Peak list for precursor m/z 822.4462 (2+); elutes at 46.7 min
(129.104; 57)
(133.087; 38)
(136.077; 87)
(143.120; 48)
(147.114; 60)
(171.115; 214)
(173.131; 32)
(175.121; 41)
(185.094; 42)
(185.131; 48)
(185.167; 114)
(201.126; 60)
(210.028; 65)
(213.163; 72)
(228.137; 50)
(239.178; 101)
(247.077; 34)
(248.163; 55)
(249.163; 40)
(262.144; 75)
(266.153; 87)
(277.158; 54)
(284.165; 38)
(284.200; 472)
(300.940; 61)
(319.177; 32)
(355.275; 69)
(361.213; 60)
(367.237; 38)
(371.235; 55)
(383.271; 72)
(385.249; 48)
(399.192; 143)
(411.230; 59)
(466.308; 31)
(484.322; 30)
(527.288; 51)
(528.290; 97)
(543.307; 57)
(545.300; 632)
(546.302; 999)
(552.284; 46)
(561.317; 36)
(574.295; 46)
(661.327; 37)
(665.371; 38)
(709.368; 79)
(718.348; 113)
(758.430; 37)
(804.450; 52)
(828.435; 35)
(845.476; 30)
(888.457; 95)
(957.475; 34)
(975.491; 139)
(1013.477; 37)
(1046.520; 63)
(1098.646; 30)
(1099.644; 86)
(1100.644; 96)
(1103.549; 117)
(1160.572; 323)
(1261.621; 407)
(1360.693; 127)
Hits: {"VAIVTGGASGLGSYYTK": "near certain"}
Molecular formula: C74H118N18O24
Monoisotopic mass: 1642.8566 Da
Error: +12.9 ppm
Matched intensity: 45%
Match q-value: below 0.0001
Measured neutral mass: 1642.878 Da
Residues the ladder does not order: V1-A2, G10-L11
Assignments: 129.104 = y1-H2O, 136.077 = immonium Y, 143.120 = a2, 147.114 = y1, 171.115 = b2, 228.137 = internal-GLG, 248.163 = y2, 284.200 = b3, 355.275 = a4, 371.235 = internal-IVTG, 383.271 = b4, 385.249 = internal-AIVT, 411.230 = y3, 466.308 = b5-H2O, 484.322 = b5, 552.284 = y11++, 574.295 = y4, 661.327 = y5, 718.348 = y6, 888.457 = y8, 957.475 = y9-H2O, 975.491 = y9, 1046.520 = y10, 1103.549 = y11, 1160.572 = y12, 1261.621 = y13, 1360.693 = y14

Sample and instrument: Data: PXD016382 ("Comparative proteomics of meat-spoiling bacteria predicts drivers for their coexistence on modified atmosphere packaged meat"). Recorded for this sample: material: bacterial cells; medium: meat simulation medium; time: exponential growth phase. Proteolysis: trypsin. The instrument was Q Exactive HF-X, and the fragmentation method was HCD.